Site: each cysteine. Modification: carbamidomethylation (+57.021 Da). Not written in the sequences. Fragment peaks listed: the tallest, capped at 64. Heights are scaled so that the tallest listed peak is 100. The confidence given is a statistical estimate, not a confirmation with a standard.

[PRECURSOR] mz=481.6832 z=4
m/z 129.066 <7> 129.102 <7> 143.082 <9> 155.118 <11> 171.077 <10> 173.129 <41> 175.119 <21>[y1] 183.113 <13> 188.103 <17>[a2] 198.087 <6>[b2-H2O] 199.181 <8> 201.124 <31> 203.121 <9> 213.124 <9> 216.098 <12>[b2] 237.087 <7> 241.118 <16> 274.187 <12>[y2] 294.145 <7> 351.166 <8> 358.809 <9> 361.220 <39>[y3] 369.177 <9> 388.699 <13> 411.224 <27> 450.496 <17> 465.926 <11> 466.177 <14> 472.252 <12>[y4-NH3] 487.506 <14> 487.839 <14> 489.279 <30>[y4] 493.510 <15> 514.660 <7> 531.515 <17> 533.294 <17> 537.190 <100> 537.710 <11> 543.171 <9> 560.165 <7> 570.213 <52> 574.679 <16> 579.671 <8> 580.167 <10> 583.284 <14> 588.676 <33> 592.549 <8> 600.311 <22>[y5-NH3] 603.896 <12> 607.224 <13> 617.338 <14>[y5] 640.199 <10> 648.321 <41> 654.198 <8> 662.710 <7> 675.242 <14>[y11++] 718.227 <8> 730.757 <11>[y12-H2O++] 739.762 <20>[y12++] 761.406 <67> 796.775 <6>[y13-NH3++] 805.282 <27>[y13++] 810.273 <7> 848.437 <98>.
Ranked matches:
  NTVMECDACGMQQSVR + a calcium ion in place of two protons (+37.947 Da) (site open)	0.90
Precursor neutral mass: 1922.704 Da

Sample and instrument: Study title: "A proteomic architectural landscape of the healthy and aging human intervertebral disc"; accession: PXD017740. The biological source of the sample is Homo sapiens. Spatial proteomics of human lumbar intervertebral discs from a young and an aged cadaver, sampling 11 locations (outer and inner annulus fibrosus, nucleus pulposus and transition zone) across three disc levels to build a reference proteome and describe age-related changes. Sample conditions: material: intervertebral disc; extract: 4M guanidine hydrochloride extract, tryptic peptides; fraction: high pH reversed-phase fraction 2. Proteolysis was carried out with trypsin. Mass spectrometer Orbitrap Fusion Lumos, fragmentation HCD.